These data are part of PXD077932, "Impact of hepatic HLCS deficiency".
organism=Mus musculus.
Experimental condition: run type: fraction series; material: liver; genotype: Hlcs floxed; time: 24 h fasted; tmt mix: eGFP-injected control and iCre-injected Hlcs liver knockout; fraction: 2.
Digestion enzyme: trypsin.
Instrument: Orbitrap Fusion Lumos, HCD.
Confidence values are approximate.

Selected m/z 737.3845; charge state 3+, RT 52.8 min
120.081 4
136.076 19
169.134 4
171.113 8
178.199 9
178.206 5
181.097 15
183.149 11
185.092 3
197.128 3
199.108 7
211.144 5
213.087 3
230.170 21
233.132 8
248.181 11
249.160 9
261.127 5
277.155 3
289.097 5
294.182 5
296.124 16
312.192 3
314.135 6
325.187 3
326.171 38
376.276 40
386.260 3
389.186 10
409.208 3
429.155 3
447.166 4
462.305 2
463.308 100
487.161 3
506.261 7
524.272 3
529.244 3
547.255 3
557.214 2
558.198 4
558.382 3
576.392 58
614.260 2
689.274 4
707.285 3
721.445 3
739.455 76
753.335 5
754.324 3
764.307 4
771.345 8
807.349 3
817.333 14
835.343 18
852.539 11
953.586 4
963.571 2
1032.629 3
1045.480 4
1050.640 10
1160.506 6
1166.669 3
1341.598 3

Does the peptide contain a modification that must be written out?
Yes - oxidation on M1, carbamidomethylation on C6 and a TMT 6/10/11-plex tag on K18.

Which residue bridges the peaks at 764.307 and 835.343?
Gap: 71.036 | Match: alanine (A) | Residue mass: 71.037

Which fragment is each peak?
y1+ at 376.28, y2+ at 463.31, y3+ at 576.39, y4+ at 739.46, y5+ at 852.54, y6+ at 953.59, y7+ at 1050.64, b2+ at 261.13, b3+ at 389.19, b5+ at 547.26, b6+ at 707.29, b7+ at 764.31, b8+ at 835.34, b10+ at 1045.48, b11+ at 1160.51, y3-H2O+ at 558.38, y4-H2O+ at 721.45, y7-H2O+ at 1032.63, b2-CH4SO+ at 197.13, b3-CH4SO+ at 325.19, b5-H2O+ at 529.24, b6-H2O+ at 689.27, b8-CH4SO+ at 771.35, b8-H2O+ at 817.33, a2+ at 233.13, a8+ at 807.35, PT-CO internal at 171.11, PT-H2O internal at 181.10, PI-CO internal at 183.15, DP-CO internal at 185.09, PT internal at 199.11, PI internal at 211.14, DP internal at 213.09, IY-CO internal at 249.16, IY internal at 277.16, C(cam)GA internal at 289.10, PTI-H2O internal at 294.18, DPT-H2O internal at 296.12, PTI internal at 312.19, DPT internal at 314.14, PID internal at 326.17, QGTC(cam) internal at 447.17, PIDPT internal at 524.27, imm(Y) at 136.08, intact tag at 230.17

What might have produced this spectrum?
M(ox)LQGTC(cam)GAPIDPTIYLSK(tmt) 99%

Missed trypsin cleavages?
None present.

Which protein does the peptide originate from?
Cytochrome P450 2A12 (Cyp2a12, P56593), residues 158 to 175.

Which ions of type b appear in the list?
b2, b3, b5, b6, b7, b8, b10 and b11.